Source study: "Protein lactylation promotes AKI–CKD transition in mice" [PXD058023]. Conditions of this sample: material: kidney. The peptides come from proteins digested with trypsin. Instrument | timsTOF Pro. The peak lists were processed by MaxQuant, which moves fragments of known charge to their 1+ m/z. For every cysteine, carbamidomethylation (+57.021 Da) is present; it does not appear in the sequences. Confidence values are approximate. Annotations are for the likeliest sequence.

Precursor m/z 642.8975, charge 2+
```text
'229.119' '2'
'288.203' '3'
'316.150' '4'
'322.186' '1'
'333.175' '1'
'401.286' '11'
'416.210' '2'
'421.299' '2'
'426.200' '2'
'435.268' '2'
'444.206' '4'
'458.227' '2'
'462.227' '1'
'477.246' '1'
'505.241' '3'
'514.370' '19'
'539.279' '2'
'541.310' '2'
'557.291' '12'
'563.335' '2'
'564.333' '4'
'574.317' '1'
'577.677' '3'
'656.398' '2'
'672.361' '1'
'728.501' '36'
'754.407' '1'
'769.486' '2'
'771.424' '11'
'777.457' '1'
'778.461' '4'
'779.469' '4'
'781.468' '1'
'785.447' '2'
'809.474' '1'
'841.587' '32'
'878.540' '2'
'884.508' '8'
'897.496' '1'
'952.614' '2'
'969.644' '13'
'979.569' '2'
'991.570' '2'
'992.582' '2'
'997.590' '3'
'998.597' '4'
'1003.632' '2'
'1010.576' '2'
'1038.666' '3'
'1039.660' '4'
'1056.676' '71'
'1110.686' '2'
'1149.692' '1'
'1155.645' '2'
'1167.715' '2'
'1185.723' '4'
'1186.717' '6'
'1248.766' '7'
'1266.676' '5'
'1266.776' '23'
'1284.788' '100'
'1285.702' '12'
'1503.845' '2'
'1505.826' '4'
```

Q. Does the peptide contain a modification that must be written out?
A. Yes. To report: hydroxyisobutyrylation on K6.

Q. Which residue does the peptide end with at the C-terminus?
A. Arginine, i.e. R.

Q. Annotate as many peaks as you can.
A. 288.203 [y2], 401.286 [y3], 514.370 [y4], 728.501 [y5], 841.587 [y6], 421.299 [y6++], 969.644 [y7], 1056.676 [y8], 1185.723 [y9], 229.119 [b2], 316.150 [b3], 444.206 [b4], 557.291 [b5], 771.424 [b6], 884.508 [b7], 997.590 [b8], 1110.686 [b9], 952.614 [y7-NH3], 1038.666 [y8-H2O], 1039.660 [y8-NH3], 1167.715 [y9-H2O], 426.200 [b4-H2O], 539.279 [b5-H2O], 416.210 [a4], 1284.788 [precursor], 458.227 [int(ESQL)], 998.597 [b8 isotope], 1186.717 [y9 isotope]

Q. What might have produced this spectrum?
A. {"VESQLK[hydroxyisobutyryl]ILIR": "90%"}

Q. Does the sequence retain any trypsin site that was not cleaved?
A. Count: 0.

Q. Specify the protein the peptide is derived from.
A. Aspartate aminotransferase, mitochondrial (Got2, P05202), residues 304 to 313.

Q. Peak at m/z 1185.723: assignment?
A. You are looking at y9 at m/z 1185.723, which corresponds to the last 9 residues (ESQLKILIR), charge 1+.